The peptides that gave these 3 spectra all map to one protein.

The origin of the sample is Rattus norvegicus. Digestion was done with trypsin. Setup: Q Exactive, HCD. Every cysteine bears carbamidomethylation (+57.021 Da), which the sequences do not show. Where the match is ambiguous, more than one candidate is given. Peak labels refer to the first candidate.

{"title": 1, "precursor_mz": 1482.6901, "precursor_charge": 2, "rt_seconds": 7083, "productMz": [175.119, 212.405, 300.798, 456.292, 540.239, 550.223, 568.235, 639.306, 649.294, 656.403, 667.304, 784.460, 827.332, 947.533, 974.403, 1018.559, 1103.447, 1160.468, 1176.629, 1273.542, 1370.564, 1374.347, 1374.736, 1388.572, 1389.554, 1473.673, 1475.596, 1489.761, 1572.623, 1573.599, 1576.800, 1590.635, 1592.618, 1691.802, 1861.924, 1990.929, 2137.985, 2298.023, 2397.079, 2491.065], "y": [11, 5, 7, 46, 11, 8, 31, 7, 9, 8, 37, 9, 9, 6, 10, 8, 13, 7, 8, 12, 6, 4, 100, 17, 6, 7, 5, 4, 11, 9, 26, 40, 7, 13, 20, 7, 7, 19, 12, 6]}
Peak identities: y1 (175.119); y4 (456.292); a5 (540.239); b5-H2O (550.223); b5 (568.235); a6 (639.306); b6-H2O (649.294); y6 (656.403); b6 (667.304); y8 (784.460); b7 (827.332); y9 (947.533); b8 (974.403); y10 (1018.559); b9 (1103.447); b10 (1160.468); y12 (1176.629); b11 (1273.542); b12-H2O (1370.564); y14 (1374.736); b12 (1388.572); p-H2O(2+) (1473.673); b13 (1475.596); y15 (1489.761); b14-H2O (1572.623); y16 (1576.800); b14 (1590.635); y17 (1691.802); y19 (1861.924); b24-H2O (2491.065)
Hits:
1) ETEAHVCFEGLDSDPTGTAYGASIPLAR | 0.99

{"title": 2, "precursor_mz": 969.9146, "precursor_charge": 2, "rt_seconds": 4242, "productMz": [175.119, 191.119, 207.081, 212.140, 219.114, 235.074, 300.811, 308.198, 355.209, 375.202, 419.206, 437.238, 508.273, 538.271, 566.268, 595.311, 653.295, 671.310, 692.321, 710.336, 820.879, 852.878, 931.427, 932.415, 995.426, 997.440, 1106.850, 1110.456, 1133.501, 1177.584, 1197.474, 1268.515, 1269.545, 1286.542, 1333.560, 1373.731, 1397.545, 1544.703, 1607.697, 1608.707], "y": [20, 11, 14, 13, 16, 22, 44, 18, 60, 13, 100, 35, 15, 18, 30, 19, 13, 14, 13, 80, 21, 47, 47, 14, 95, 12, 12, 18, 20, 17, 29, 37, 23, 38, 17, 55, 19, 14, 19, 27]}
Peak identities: y1 (175.119); a2 (207.081); b2 (235.074); internal-PPL (308.198); y3-CH4SO (355.209); y3 (419.206); internal-PPLE (437.238); internal-PPLEA (508.273); internal-PPLEAS (595.311); b6-H2O (653.295); b6 (671.310); y15-CH4SO(2+) (820.879); y15(2+) (852.878); y8-CH4SO (931.427); y8 (995.426); y9 (1110.456); y10 (1197.474); y11 (1268.515); y12-CH4SO (1333.560); y12 (1397.545); y14 (1607.697); y14 13C (1608.707)
Hits:
1) M[Oxidation]SPPLEASDPYSNDPM[Oxidation]R | 0.99

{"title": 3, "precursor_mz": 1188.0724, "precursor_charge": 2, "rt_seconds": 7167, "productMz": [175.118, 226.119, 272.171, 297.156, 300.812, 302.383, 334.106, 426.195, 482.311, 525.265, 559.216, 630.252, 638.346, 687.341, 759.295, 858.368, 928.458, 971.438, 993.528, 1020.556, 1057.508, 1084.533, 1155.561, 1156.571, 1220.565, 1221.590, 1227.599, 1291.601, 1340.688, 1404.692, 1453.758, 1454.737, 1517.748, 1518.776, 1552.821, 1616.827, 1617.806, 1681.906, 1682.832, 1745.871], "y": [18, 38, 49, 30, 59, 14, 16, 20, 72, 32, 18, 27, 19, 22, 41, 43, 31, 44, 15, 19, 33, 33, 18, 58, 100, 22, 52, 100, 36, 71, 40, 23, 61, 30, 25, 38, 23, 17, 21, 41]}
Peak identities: y1 (175.118); internal-PQ (226.119); y2 (272.171); internal-PQA (297.156); b3 (334.106); internal-PQAE (426.195); y4 (482.311); internal-PQAEV (525.265); b5 (559.216); b6 (630.252); internal-PQAEVL (638.346); b7 (759.295); b8 (858.368); y8 (928.458); b9 (971.438); y9 (1057.508); b10 (1084.533); b11 (1155.561); y10-CH4SO (1156.571); y10 (1220.565); y11-CH4SO (1227.599); y11 (1291.601); y12-CH4SO (1340.688); y12 (1404.692); y13 (1517.748); y14 (1616.827); y15 (1745.871)
Hits:
1) AM[Oxidation]DPQAEVLLAYEM[Oxidation]NGQPLPR | 0.99

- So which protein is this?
  Sulfite oxidase, mitochondrial (Suox, Q07116).

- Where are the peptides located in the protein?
  MSPPLEASDPYSNDPMR (167-183), ETEAHVCFEGLDSDPTGTAYGASIPLAR (312-339), AMDPQAEVLLAYEMNGQPLPR (340-360).

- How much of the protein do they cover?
  Residues covered: 66; residues in the protein: 546; coverage: 12%.